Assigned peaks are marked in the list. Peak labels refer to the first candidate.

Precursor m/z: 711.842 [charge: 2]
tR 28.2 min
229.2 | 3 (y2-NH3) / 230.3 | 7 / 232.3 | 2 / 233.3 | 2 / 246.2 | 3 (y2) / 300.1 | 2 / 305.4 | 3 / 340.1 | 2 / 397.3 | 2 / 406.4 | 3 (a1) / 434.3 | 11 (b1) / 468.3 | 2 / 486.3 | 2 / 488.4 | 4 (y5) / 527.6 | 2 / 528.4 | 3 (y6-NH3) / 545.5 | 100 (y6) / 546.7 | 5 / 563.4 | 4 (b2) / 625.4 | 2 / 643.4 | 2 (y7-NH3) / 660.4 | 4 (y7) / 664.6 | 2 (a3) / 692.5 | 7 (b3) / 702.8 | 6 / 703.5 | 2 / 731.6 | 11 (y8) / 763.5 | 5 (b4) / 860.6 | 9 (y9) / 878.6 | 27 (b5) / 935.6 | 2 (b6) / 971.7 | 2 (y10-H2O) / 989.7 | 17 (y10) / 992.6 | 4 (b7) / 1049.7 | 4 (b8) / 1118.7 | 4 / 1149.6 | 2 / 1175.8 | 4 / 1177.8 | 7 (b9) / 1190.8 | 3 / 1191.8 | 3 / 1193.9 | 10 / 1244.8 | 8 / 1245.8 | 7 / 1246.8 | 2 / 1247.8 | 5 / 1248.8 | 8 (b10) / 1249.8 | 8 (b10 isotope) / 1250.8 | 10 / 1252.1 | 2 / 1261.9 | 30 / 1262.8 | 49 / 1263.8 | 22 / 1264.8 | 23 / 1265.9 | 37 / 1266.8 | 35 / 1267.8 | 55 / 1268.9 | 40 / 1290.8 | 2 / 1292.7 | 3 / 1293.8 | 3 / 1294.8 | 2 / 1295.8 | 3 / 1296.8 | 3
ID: (tmtpro)-EEEADGGGQAR [near certain, 99%]
Chemical formula: C50[13C]7H92N16[15N]2O24 | Calculated monoisotopic mass: 1421.6707 Da | Explained intensity: 38% | Backbone bonds with an ion: 10 of 10 | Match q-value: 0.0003 | Protein match: Myotubularin-related protein 5 (Sbf1, Q6ZPE2) | Protein's organism: Mus musculus | Observed mass: 1421.669 Da | Stretches of unproven order: none

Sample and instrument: The sample was taken from Mus musculus. Sample conditions: material: cerebellum; tmt mix: wild type and Fmr1 knockout. Protease used: trypsin. These are HCD spectra acquired on Orbitrap Eclipse. Expect fragment mass errors of up to 0.5 m/z.